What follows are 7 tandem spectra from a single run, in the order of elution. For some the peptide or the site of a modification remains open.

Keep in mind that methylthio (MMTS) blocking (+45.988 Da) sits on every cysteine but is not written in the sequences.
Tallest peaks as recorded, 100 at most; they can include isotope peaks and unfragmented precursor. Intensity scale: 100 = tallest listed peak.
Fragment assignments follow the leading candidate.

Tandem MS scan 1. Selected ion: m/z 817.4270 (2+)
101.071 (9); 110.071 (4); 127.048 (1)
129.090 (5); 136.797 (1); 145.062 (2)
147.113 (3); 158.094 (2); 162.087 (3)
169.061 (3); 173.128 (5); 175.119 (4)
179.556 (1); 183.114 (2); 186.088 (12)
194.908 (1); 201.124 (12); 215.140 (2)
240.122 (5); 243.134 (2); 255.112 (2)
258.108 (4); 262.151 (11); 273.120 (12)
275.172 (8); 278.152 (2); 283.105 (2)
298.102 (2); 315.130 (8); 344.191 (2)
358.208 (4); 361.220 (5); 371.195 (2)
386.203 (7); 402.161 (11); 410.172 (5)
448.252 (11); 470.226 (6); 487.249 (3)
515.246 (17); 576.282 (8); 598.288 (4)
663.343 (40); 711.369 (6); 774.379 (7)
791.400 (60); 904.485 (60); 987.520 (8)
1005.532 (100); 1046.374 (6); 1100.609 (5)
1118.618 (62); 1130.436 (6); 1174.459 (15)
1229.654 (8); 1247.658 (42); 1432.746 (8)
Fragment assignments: y1 +R (175.119); y2 +S (262.151); y3 +V (361.220); y4 +S (448.252); y6 +SQ (663.343); y7 +Q (791.400); y8 +L (904.485); y9 +T (1005.532); y10 +L (1118.618); y11 +E (1247.658); y13 +GQ (1432.746); b2 +LS (201.124); b4 +GQ (386.203); b5 +E (515.246); y1-NH3 (158.094); y3-NH3 (344.191); y7-NH3 (774.379); y9-H2O (987.520); y10-H2O (1100.609); y11-H2O (1229.654); b2-H2O (183.114); b7-H2O (711.369); a2 (173.128); a4 (358.208); a5 (487.249); SG internal (145.062); GQ internal (186.088); LT internal (215.140); EL internal (243.134); QE internal (258.108); SGQ internal (273.120); GQE internal (315.130); QEL internal (371.195); SGQE internal (402.161); Imm-Q (101.071)
Peptide: LSGQELTLQSQSVSR at M+1
Confidence: 0.90

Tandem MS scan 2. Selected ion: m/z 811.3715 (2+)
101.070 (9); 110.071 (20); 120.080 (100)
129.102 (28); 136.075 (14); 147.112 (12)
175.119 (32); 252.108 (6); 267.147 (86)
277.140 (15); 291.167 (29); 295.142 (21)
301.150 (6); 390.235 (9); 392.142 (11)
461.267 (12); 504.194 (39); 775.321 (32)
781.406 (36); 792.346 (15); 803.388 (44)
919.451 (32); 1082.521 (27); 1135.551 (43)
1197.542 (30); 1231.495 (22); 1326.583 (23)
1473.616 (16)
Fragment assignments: y1 +K (147.112); y3 +SG (291.167); y4 +V (390.235); y5 +A (461.267); y9 (919.451); y10 +Y (1082.521); y11 +D (1197.542); y12 +E (1326.583); b2 +FF (295.142); b10 (1231.495); y1-H2O (129.102); a2 (267.147); FED internal (392.142); Imm-H (110.071); Imm-F (120.080); Imm-Y (136.075)
Peptide: FFEDYGTHYAVSGK at M+1
Confidence: 0.99

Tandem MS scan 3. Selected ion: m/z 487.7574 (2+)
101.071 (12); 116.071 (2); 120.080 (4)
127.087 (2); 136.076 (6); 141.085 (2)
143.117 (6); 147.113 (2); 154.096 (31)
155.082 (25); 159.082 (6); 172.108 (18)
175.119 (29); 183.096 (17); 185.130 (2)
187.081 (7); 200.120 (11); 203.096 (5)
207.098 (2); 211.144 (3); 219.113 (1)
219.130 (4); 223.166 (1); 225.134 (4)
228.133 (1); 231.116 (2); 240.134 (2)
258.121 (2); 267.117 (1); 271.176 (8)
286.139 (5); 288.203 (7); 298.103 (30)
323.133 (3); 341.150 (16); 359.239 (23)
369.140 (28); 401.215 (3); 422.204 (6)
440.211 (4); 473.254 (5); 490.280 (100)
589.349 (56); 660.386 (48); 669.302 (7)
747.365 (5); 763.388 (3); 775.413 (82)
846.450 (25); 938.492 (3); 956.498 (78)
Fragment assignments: y1 +R (175.119); y2 +L (288.203); y3 +A (359.239); y4 +M (490.280); y5 +V (589.349); y6 +A (660.386); y7 +D (775.413); y8 +A (846.450); y2-NH3 (271.176); y4-NH3 (473.254); b3-NH3 (298.103); b4-NH3 (369.140); b7-H2O (669.302); a1 (101.071); a2 (172.108); AL internal (185.130); VM internal (231.116); DAV internal (286.139)
Peptide: QADAVMALR
Confidence: 0.99

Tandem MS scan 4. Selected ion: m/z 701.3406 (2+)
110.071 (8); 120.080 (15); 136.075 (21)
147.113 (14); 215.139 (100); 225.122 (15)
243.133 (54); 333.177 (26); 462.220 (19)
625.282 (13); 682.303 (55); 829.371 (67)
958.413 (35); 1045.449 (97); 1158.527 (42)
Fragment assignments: y1 +K (147.113); y3 +GE (333.177); y4 +E (462.220); y5 +Y (625.282); y6 +G (682.303); y7 +F (829.371); y8 +E (958.413); y9 +S (1045.449); y10 +L (1158.527); b2 +EL (243.133); b2-H2O (225.122); a2 (215.139); Imm-F (120.080); Imm-Y (136.075)
Peptide: ELLSEFGYEGEK at M+1
Confidence: 0.90

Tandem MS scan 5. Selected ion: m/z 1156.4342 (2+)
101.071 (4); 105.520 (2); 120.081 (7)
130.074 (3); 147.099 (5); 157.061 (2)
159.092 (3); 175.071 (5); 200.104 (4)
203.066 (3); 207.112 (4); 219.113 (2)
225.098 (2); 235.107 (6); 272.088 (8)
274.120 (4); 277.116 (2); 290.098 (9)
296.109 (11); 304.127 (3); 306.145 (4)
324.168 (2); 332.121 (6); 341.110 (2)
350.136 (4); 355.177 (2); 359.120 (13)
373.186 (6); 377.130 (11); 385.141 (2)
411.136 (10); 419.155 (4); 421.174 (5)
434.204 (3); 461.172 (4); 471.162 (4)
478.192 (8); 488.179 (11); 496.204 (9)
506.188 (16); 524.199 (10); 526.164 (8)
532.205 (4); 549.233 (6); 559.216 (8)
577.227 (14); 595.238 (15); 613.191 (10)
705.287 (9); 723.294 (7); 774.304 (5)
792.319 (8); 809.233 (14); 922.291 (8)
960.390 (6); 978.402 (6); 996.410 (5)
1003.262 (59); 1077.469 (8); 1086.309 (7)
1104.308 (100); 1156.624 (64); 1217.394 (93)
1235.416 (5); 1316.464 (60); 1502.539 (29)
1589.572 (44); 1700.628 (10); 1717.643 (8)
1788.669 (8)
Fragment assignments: y2 +CK (296.109); y3 +D (411.136); y4 +D (526.164); y5 +S (613.191); y9 (1003.262); y10 +T (1104.308); y11 +I (1217.394); y12 +V (1316.464); y13 +W (1502.539); y14 +S (1589.572); y15 +Q (1717.643); y16 +A (1788.669); b2 +SS (175.071); b3 +D (290.098); b4 +S (377.130); b5 +F (524.199); b6 +A (595.238); b7 +Q (723.294); b9 +SW (996.410); y10-H2O (1086.309); b2-H2O (157.061); b3-H2O (272.088); b4-H2O (359.120); b5-H2O (506.188); b6-H2O (577.227); b7-H2O (705.287); b8-H2O (792.319); b9-H2O (978.402); b10-H2O (1077.469); a5 (496.204); AQ internal (200.104); SD internal (203.066); SF-CO internal (207.112); FA internal (219.113); SF internal (235.107); SW internal (274.120); SFA internal (306.145); DSF-H2O internal (332.121); DSF internal (350.136); SWV-H2O internal (355.177); SWV internal (373.186); DSFA internal (421.174); SFAQ internal (434.204); Imm-Q (101.071); Imm-F (120.081); Imm-W (159.092)
Peptide: SSDSFAQSWVITGD(-h2o)SCSDDCK
Confidence: 0.55
Runners-up: SSDSFAQSWVITGDS(-h2o)CSDDCK (prob. 0.30)
These differ only in where the modification sits.

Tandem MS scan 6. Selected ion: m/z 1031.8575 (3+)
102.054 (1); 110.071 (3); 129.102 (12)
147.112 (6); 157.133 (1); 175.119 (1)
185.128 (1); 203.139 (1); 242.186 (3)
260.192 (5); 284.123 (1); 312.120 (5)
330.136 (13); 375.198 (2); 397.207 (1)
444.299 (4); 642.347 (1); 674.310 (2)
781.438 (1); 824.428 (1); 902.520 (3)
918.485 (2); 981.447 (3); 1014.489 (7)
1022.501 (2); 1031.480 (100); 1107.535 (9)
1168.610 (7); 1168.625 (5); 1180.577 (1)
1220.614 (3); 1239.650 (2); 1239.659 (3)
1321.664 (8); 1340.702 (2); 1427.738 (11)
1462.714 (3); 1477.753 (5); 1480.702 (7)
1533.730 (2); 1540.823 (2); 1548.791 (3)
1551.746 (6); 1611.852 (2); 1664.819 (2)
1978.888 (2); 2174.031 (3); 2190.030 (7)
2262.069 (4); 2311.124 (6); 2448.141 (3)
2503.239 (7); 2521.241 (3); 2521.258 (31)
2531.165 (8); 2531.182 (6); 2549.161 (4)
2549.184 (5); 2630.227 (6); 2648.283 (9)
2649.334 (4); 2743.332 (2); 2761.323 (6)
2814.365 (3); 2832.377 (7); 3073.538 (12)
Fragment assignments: y1 +K (147.112); y2 +L (260.192); y8 (902.520); y10 +HE (1168.625); y11 +A (1239.659); y12 +T (1340.702); y13 +S (1427.738); y14 +I (1540.823); y15 +A (1611.852); y20 (2174.031); y21 +H (2311.124); y23 +PL (2521.258); y24 +K (2649.334); b3 +EEA (330.136); b7 (781.438); b10 +HDF (1180.577); b13 +AND (1480.702); b14 +A (1551.746); b15 +I (1664.819); b20 (2190.030); b22 +EE (2448.141); b23 +T (2549.184); b24 +V (2648.283); b25 +L (2761.323); b26 +A (2832.377); y1-H2O (129.102); y2-H2O (242.186); y23-H2O (2503.239); b3-H2O (312.120); b13-H2O (1462.714); b14-H2O (1533.730); b19-NH3 2+ (1022.501); b23-H2O (2531.165); b24-H2O (2630.227); b25-H2O (2743.332); b26-H2O (2814.365); a1 (102.054); AL-CO internal (157.133); AL internal (185.128); Imm-H (110.071)
Peptide: EEALKPLHDFANDAISTAHEEETVLALK at M+2
Confidence: 0.99

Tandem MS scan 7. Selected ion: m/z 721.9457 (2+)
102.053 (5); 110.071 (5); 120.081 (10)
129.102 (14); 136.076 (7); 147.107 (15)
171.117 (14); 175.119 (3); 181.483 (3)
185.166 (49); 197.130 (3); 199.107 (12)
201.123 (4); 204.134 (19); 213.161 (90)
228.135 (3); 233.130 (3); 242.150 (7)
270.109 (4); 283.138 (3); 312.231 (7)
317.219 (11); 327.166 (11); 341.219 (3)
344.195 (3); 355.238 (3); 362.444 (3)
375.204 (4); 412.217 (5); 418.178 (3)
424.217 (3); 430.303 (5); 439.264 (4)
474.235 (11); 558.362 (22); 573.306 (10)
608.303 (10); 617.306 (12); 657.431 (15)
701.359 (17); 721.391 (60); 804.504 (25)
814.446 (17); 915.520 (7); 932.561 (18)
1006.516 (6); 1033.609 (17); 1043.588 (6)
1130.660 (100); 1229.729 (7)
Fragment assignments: y2 +GK (204.134); y3 +I (317.219); y4 +I (430.303); y6 +GA (558.362); y7 +V (657.431); y8 +F (804.504); y9 +Q (932.561); y10 +T (1033.609); y11 +P (1130.660); y12 +V (1229.729); b2 +VL (213.161); b3 +V (312.231); y1-H2O (129.102); a2 (185.166); VP internal (197.130); PT internal (199.107); VGA internal (228.135); GAI internal (242.150); PTQ internal (327.166); VGAI internal (341.219); GAII internal (355.238); QFV internal (375.204); PTQF internal (474.235); PTQFV internal (573.306); Imm-F (120.081)
Peptide: VLVPTQFVGAIIGK at M+1
Confidence: 0.99

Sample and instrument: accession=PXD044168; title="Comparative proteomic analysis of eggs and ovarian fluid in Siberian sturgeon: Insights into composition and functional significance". Sample: Acipenser baerii. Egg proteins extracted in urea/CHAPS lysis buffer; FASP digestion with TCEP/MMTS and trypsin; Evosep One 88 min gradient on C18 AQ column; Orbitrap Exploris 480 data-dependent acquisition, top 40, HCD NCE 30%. Proteins were digested with trypsin. Instrument used: Orbitrap Exploris 480.